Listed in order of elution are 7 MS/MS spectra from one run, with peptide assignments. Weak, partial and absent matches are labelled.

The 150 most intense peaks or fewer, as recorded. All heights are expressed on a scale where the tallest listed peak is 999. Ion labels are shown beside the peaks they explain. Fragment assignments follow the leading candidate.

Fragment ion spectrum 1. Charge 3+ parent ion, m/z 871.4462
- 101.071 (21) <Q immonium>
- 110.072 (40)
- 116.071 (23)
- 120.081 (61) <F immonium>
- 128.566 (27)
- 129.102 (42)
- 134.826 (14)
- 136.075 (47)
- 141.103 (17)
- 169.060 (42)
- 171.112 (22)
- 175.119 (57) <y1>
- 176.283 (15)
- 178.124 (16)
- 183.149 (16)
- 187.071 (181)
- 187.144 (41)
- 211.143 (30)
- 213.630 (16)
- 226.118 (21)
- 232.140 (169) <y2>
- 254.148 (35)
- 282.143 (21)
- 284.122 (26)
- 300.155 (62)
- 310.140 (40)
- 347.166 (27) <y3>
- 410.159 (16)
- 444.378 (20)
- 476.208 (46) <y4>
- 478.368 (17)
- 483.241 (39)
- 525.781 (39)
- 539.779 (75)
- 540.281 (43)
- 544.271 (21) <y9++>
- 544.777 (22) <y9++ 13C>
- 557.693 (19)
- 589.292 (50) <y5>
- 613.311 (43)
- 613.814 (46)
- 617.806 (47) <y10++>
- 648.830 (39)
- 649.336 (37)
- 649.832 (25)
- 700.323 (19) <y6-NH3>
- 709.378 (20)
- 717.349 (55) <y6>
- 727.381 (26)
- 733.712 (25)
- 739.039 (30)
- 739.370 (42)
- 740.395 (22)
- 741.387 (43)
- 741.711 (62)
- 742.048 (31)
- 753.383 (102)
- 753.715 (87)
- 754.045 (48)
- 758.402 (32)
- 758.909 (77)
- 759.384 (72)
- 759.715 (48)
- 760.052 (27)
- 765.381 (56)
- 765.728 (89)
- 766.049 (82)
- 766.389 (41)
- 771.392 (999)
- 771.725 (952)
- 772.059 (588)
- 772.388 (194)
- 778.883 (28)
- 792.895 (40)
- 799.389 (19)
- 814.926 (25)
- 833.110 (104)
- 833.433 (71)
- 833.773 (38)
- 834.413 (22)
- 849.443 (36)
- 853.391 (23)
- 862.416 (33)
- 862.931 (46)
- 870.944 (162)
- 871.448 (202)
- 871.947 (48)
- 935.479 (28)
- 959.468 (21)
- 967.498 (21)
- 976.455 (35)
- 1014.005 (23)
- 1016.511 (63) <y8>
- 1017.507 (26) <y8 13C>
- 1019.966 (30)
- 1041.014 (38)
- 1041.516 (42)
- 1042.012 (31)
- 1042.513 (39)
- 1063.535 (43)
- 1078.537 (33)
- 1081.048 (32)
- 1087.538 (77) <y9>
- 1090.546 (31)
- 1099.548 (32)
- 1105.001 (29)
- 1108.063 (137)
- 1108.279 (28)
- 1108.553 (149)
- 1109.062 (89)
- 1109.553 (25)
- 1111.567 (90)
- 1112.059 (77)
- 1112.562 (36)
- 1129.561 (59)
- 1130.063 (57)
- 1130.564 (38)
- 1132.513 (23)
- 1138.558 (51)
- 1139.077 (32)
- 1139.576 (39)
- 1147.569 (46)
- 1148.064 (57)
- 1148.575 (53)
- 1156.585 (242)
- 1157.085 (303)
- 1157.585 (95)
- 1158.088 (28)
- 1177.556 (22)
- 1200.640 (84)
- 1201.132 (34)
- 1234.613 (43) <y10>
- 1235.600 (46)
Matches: {"EWIPPDQQ(+0.98)RLIFAGK(+114.04)QLEDGR with an M+1 precursor": 0.35, "EWIPPDQ(+0.98)QRLIFAGK(+114.04)QLEDGR with an M+1 precursor": 0.35, "EWIPPDQQRLIFAGK(+114.04)QLEDGR with an M+2 precursor": 0.20}
Deamidation and a 13C precursor both add about 1 Da.

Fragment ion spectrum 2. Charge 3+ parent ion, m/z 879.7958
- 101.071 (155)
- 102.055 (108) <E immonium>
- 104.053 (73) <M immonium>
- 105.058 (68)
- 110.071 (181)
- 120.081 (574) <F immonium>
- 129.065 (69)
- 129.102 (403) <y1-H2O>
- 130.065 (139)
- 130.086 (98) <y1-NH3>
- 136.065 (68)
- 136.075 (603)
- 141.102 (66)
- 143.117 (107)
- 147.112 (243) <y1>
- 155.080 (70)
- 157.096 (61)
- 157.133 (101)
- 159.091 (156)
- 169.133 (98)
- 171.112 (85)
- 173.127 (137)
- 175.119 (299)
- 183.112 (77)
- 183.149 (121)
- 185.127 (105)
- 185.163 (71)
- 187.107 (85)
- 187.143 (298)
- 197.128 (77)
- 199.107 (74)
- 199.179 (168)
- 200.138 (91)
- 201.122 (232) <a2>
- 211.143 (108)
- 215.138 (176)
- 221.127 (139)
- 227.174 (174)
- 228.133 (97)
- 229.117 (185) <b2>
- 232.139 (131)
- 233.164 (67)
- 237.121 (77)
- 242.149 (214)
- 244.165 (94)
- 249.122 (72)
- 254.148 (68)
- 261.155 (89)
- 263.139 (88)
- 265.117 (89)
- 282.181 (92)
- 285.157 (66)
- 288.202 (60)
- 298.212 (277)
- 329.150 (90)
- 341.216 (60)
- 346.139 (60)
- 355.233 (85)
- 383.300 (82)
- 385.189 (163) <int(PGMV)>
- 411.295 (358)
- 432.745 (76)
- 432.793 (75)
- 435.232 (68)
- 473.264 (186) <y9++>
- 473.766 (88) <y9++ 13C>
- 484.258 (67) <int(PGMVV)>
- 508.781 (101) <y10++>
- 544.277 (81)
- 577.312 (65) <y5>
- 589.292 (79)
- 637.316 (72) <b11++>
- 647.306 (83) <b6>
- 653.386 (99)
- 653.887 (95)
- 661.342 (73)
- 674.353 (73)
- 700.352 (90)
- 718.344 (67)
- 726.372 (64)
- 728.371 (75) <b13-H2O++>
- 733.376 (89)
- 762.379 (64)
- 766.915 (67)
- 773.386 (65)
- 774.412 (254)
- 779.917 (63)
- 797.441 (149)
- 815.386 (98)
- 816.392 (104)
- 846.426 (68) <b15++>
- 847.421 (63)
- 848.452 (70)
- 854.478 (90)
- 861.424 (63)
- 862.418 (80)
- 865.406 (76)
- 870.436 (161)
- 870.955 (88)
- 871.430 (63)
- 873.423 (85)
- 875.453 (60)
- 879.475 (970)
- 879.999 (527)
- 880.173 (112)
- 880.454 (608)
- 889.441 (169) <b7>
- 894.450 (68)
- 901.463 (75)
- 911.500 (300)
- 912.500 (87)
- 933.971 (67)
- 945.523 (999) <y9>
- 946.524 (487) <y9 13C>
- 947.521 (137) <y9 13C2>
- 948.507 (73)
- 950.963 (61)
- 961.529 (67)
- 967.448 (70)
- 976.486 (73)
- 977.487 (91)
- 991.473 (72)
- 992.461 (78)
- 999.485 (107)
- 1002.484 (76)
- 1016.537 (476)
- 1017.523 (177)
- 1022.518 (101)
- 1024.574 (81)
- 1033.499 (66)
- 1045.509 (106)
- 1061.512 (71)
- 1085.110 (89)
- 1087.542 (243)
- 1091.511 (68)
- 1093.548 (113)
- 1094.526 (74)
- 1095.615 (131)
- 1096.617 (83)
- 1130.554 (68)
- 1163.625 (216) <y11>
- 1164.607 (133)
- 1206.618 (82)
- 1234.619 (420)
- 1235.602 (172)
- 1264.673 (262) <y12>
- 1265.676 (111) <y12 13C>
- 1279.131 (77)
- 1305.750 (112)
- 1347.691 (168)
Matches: {"VETGM(+15.99)IK(+114.04)PGMVVTFAPTGLTTEVK with an M+1 precursor": 0.90}

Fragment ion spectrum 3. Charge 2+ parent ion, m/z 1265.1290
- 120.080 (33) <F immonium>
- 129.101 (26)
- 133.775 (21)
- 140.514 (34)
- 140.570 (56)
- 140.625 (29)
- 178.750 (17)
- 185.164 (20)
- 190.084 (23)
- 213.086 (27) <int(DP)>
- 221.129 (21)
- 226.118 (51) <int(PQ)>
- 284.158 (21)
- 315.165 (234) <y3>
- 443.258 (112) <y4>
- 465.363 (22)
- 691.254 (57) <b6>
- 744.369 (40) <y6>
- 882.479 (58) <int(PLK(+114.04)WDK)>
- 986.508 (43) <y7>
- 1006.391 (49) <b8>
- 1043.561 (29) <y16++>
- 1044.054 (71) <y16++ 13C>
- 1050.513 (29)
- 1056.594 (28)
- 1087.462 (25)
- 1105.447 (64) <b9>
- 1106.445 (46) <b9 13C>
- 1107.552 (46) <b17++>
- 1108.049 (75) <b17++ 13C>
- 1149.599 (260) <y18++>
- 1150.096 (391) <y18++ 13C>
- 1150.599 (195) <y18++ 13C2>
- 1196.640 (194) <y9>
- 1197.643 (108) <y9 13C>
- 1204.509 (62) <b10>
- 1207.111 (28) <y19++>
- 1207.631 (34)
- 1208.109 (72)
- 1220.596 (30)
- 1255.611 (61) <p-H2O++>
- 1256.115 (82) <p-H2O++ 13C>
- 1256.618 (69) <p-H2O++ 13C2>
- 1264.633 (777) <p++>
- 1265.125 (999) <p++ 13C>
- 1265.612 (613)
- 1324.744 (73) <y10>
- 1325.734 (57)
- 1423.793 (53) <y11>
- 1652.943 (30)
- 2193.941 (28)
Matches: {"DDPDFTWEVVKPLK(+114.04)WDKPQA with an M+1 precursor": 0.98}

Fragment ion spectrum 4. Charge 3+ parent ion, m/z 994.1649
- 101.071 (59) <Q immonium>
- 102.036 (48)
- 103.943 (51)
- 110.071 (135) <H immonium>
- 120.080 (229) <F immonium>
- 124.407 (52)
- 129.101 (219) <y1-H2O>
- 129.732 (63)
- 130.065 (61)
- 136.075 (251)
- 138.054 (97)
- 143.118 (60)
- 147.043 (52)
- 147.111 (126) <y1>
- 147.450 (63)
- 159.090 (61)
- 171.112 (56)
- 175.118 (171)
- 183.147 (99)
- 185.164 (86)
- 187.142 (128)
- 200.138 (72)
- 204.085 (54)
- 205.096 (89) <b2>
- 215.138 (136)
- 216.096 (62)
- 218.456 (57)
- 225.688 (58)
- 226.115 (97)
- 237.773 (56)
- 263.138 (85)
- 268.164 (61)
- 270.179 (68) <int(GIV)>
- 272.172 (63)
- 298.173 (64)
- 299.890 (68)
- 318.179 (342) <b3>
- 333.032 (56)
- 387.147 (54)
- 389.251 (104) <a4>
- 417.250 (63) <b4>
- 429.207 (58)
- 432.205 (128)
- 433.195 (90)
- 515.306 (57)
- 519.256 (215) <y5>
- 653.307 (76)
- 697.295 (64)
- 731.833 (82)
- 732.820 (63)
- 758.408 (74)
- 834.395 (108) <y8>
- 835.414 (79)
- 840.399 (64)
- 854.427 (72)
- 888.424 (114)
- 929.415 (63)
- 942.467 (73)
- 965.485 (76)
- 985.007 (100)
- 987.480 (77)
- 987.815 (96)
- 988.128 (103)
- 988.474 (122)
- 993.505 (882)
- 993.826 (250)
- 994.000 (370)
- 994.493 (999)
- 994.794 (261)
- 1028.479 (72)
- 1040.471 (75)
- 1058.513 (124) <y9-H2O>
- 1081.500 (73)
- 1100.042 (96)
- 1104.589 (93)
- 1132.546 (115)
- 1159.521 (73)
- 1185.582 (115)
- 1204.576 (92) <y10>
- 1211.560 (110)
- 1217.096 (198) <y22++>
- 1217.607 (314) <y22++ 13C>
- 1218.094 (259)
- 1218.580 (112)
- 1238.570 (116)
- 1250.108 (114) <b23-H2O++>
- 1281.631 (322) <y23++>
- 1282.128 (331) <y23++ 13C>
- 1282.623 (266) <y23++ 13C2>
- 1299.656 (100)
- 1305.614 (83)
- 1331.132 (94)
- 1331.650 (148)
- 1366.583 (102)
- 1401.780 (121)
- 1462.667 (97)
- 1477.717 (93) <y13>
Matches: {"FGIVEGLM(+15.99)TTVHSITATQK(+114.04)TVDGPSMK with an M+2 precursor": 0.90}

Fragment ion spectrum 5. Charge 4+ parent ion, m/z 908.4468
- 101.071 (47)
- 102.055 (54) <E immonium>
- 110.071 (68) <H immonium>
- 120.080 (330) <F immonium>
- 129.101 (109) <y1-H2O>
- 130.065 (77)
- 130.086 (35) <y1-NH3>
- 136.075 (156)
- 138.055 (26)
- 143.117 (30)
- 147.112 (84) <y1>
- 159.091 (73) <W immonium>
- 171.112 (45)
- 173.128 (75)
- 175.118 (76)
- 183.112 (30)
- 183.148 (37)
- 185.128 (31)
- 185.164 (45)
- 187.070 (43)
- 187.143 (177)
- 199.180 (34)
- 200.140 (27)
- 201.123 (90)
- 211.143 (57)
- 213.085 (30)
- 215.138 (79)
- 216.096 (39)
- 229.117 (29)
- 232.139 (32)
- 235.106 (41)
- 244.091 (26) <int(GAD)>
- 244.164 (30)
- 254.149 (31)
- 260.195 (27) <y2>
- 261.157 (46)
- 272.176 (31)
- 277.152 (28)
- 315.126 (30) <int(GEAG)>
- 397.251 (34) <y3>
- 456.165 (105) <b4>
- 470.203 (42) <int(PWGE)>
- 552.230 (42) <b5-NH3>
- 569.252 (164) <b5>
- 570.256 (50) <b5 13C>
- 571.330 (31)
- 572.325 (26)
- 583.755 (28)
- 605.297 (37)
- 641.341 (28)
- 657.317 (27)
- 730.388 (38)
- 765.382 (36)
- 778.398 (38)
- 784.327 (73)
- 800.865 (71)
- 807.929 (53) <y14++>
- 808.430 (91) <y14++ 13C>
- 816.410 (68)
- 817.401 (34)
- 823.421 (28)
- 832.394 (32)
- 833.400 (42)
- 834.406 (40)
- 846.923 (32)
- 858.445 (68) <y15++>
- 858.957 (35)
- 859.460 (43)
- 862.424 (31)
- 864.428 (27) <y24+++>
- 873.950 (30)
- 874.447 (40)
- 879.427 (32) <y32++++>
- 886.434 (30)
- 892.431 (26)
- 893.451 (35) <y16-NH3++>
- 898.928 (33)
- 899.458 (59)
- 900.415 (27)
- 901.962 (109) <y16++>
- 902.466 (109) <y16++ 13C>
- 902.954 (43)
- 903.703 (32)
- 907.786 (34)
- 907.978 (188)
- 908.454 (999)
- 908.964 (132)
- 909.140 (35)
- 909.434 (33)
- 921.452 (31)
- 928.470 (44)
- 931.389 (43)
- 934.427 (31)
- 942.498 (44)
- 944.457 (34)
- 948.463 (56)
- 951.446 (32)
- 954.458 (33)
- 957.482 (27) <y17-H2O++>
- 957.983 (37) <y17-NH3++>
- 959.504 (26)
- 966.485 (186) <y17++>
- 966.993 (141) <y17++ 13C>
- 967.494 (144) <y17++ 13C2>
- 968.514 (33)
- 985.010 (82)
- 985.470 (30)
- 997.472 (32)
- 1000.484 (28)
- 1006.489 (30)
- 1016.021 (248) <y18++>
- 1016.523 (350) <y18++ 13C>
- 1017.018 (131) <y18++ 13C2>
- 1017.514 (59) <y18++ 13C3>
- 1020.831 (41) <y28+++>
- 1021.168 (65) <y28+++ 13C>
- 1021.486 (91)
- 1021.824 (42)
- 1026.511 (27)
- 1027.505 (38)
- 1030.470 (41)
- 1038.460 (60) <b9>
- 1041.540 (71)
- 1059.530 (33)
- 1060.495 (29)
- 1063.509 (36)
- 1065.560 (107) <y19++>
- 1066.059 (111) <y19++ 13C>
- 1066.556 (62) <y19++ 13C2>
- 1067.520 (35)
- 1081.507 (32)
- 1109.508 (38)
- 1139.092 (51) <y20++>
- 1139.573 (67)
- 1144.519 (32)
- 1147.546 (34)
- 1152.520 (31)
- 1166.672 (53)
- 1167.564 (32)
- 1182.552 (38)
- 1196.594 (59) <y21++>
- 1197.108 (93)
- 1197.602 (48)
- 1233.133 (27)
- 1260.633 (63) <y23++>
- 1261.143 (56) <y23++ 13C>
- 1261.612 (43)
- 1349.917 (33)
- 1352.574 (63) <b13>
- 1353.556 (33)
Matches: {"NPEDIPWGEAGADFVVESTGVFTDKDK(+114.04)AAAHLK with an M+2 precursor": 0.50, "NPEDIPWGEAGADFVVESTGVFTDK(+114.04)DKAAAHLK with an M+2 precursor": 0.35}
The fragments leave the site open.

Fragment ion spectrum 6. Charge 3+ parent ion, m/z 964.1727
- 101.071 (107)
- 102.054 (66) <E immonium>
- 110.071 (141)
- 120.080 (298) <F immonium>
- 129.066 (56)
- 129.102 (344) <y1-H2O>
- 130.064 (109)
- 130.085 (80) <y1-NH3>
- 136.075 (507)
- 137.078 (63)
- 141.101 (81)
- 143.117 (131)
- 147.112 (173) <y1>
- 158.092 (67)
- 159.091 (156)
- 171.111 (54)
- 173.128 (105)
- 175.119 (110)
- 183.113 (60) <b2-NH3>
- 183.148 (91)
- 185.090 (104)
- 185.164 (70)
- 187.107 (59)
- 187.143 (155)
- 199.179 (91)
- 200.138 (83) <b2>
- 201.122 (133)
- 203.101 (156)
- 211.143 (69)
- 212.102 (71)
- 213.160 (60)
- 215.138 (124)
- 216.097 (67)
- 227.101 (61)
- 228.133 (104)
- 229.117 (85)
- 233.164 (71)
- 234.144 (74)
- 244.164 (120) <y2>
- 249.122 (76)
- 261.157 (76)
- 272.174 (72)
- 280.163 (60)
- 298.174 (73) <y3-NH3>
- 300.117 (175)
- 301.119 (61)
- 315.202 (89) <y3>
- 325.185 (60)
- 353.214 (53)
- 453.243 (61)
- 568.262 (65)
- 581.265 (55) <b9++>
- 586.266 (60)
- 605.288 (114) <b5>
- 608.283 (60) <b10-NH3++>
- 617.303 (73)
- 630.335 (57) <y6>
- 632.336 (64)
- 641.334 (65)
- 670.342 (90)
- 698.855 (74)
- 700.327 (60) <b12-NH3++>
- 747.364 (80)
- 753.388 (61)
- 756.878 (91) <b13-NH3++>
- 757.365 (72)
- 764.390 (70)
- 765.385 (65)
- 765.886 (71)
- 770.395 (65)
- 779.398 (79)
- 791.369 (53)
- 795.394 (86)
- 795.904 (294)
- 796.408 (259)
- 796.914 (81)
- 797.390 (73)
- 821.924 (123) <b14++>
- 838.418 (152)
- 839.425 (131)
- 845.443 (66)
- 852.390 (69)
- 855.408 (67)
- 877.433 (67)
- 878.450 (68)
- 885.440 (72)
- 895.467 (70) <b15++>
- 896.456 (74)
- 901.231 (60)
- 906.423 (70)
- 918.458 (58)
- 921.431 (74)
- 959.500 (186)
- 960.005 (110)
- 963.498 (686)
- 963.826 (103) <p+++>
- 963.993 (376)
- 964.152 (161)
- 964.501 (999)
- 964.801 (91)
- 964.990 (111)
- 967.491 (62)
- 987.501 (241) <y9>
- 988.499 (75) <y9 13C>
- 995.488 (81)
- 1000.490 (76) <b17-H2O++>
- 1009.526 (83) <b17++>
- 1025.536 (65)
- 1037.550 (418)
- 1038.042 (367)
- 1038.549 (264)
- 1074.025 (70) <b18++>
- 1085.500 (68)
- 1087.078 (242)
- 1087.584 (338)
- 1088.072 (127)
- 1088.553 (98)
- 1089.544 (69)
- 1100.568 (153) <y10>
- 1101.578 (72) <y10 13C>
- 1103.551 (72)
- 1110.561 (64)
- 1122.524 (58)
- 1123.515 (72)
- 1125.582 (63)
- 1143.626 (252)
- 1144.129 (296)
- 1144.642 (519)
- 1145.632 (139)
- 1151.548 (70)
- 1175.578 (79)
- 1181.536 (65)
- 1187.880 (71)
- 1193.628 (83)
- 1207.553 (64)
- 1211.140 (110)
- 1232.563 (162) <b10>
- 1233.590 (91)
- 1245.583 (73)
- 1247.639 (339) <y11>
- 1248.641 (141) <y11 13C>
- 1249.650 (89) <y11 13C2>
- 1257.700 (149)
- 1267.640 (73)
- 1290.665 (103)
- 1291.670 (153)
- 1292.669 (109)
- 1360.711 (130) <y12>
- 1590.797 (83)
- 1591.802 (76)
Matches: {"KAFEEAEK(+114.04)NAPSIIFIDEIDSIAPK with an M+1 precursor": 0.70, "K(+114.04)AFEEAEKNAPSIIFIDEIDSIAPK with an M+1 precursor": 0.15}
The fragments leave the site open.

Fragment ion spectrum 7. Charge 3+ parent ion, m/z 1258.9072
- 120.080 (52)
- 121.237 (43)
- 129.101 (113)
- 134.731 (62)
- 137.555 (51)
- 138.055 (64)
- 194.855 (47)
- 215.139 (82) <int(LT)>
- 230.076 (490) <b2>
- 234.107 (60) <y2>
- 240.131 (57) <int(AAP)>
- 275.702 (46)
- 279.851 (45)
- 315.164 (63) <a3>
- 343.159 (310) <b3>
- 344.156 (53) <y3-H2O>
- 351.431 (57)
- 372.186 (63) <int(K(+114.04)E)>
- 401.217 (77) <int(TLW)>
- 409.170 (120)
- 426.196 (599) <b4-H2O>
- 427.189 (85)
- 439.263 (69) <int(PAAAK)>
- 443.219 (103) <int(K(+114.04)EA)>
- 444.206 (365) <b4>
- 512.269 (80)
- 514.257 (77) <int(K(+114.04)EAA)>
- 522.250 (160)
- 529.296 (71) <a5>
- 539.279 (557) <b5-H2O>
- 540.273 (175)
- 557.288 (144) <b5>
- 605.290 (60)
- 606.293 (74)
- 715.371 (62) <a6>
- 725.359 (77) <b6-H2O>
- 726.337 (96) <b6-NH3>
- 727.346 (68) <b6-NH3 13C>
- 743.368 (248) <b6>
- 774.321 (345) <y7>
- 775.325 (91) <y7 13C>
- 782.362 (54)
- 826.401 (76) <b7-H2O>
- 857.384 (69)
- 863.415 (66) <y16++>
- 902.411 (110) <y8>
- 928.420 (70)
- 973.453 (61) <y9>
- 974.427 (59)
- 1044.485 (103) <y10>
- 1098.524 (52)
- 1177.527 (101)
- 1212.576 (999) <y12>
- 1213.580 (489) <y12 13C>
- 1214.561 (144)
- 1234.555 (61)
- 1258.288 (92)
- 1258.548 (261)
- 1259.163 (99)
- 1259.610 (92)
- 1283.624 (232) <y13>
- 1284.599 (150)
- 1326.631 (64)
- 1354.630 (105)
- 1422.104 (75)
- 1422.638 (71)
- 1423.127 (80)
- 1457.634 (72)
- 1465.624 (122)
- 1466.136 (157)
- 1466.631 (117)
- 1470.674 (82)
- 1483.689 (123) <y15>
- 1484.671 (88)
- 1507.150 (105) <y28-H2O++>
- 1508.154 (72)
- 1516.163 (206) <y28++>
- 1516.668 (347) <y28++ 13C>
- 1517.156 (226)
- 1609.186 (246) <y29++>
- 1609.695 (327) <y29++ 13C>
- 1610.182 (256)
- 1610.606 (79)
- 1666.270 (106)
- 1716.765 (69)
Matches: {"DNLTLWTSDMQDDVADDIK(+114.04)EAAPAAAKPADEQQS with an M+1 precursor": 0.90}

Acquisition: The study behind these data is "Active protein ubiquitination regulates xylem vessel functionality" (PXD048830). Species of origin: Arabidopsis thaliana. Urea lysis, filter-aided trypsin digestion, K-ε-GG immunoaffinity enrichment of ubiquitinated peptides, label-free; EASY-nLC 1200 C18 115 min gradient, Q Exactive Plus, data-dependent TOP15. Sample details: material: seedling; treatment: dexamethasone (DEX); dose: 10 uM; time: 6 h; medium: Murashige and Skoog medium; extract: ubiquitin remnant (K-ε-GG) peptide immunoprecipitation. Peptides were generated by digestion with trypsin. The peptide ions were fragmented by HCD; the mass spectrometer was Q Exactive Plus.